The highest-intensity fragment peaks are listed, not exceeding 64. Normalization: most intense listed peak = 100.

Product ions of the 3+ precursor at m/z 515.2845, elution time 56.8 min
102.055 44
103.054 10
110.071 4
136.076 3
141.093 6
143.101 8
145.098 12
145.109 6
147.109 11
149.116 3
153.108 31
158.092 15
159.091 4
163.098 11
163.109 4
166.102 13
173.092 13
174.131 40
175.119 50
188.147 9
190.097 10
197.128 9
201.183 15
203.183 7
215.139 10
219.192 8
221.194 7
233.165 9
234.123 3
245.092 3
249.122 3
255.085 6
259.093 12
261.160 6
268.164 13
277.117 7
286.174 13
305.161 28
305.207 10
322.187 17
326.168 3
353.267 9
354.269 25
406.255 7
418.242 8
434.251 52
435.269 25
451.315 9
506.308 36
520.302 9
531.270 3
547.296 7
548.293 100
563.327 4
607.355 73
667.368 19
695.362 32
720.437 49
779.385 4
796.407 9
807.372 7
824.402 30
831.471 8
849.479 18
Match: [iTRAQ8plex]-ENFEITALFR
Estimated confidence: 0.99
PTMs: an iTRAQ 8-plex tag on the N-terminus
Molecular formula: C64[13C]7H110N17[15N]O20
Monoisotopic mass: 1542.8349 Da
Mass error: -2.1 ppm
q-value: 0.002
Measured neutral mass: 1542.832 Da
Residues whose order the peaks leave open: none
Fragment annotation:
imm E	102.055
int TA-CO	145.098
y1-NH3+	158.092
int TA	173.092
y1+	175.119
int IT-H2O	197.128
int IT	215.139
int LF-CO	233.165
int FE-CO	249.122
int LF	261.160
int ITA-H2O	268.164
int FE	277.117
int ITA	286.174
y2-NH3+	305.161
y2+	322.187
a1+	406.255
y3-NH3+	418.242
b1+	434.251
y3+	435.269
y4+	506.308
a2+	520.302
b2-NH3+	531.270
b2+	548.293
y5+	607.355
a3+	667.368
b3+	695.362
y6+	720.437
a4+	796.407
b4-NH3+	807.372
b4+	824.402
y7-H2O+	831.471
y7+	849.479

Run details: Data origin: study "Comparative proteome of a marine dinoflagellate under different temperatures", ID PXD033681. Species: Prorocentrum donghaiense. The sample: material: cells; medium: K medium in filtered seawater (30 psu); itraq mix: 19, 22, 25 and 28 °C, two biological replicates each. Peptides were produced with trypsin as the protease. Instrument = Q Exactive; fragmentation = HCD.